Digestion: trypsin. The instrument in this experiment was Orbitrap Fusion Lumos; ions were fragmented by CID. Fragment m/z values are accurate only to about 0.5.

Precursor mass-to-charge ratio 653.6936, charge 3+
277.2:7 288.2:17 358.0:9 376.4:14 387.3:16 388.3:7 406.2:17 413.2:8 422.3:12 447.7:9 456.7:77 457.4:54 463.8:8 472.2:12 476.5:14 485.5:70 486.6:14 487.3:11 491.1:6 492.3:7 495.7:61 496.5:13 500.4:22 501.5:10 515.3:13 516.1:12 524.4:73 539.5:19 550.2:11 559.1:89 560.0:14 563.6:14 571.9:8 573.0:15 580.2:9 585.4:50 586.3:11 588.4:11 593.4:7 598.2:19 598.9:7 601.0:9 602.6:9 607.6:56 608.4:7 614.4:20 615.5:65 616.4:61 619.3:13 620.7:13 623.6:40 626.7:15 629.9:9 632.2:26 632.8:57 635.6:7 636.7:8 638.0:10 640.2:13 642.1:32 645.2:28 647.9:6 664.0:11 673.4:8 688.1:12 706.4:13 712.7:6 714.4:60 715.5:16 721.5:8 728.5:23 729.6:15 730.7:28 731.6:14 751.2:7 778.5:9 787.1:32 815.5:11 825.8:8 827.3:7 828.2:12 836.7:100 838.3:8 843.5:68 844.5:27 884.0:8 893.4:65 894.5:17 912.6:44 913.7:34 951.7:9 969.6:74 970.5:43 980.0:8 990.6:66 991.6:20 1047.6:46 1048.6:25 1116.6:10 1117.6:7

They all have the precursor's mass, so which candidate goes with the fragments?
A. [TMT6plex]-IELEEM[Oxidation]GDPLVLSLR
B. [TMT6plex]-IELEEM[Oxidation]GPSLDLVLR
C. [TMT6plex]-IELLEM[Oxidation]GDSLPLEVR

B

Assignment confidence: 0.99
Marked peaks: 288.2: y(2), 387.3: y(3), 456.7: y(8)^2, 485.5: y(9)^2, 500.4: y(4), 501.5: y(4) isotope, 524.4: b(7)^2, 559.1: y(10)^2, 573.0: b(8)^2, 585.4: b(3), 586.3: b(3) isotope, 615.5: y(5), 623.6: y(11)^2, 647.9: parent-H2O^3, 688.1: y(12)^2, 714.4: b(4), 715.5: b(4) isotope, 721.5: b(11)-H2O^2, 728.5: y(6), 787.1: b(12)^2, 815.5: y(7) or a(5), 836.7: b(13)^2, 843.5: b(5), 844.5: b(5) isotope, 893.4: b(14)^2, 912.6: y(8), 969.6: y(9), 970.5: y(9) isotope, 990.6: b(6), 991.6: b(6) isotope, 1047.6: b(7), 1048.6: b(7) isotope, 1116.6: y(10), 1117.6: y(10) isotope